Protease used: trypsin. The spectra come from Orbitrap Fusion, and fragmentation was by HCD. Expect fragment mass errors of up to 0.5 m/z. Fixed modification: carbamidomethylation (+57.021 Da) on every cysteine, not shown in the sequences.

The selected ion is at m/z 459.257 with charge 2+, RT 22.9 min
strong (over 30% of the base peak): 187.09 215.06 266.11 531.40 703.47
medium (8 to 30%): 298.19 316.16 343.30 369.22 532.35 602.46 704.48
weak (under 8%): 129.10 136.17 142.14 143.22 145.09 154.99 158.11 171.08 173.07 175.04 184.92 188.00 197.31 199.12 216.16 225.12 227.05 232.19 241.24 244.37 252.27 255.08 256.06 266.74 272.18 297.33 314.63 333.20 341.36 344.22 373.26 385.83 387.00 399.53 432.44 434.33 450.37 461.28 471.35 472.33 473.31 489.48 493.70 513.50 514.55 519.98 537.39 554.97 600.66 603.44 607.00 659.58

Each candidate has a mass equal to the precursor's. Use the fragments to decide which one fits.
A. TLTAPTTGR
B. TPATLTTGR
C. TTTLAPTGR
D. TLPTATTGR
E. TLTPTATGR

Best fit: A

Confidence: 99%
Peak assignments:
m/z 187.09: a2
m/z 531.40: y5
m/z 703.47: y7
m/z 266.11: y5 2+
m/z 704.48: y7 iso1
m/z 602.46: y6
m/z 298.19: b3-H2O
m/z 532.35: y5 iso1
m/z 343.30: y7-H2O 2+
m/z 316.16: b3 or y3-NH3
m/z 369.22: b4-H2O
m/z 603.44: y6 iso1
m/z 434.33: y4
m/z 232.19: y2
m/z 333.20: y3